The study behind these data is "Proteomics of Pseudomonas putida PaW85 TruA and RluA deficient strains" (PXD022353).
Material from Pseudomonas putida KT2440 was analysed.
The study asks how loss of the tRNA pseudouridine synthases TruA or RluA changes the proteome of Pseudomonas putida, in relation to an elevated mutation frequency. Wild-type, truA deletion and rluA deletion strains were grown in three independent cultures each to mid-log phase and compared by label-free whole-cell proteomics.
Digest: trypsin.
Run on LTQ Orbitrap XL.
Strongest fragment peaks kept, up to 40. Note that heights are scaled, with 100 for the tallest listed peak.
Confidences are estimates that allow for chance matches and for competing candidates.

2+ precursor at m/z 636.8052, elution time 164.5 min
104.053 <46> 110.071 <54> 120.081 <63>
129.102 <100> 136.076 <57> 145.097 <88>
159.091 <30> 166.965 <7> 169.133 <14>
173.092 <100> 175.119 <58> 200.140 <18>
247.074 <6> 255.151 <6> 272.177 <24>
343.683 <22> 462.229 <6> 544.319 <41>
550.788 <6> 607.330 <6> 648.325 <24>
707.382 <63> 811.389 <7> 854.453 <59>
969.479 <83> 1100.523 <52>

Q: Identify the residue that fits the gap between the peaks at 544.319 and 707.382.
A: Gap: 163.063 | Match: tyrosine (Y) | Residue mass: 163.063

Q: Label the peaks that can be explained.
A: y1 = 175.12 | y5 = 544.32 | y6 = 707.38 | y7 = 854.45 | y8 = 969.48 | y9 = 1100.52 | b2 = 173.09 | a2 = 145.10 | internal-MD = 247.07 | imm. M = 104.05 | imm. F = 120.08 | imm. Y = 136.08

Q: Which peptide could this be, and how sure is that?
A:
1. TAMDFYNAIAR: 0.99

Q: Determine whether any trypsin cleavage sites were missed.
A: Zero.

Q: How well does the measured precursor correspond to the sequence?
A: theoretical_mz=636.8057; error=-0.8 ppm.

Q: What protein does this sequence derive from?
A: 5-dehydro-4-deoxyglucarate dehydratase (PP_3599, Q88GW8), residues 222 to 232.

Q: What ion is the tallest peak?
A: The peak at m/z 173.092 comes from b2, that is, the first 2 residues (TA), charge 1+.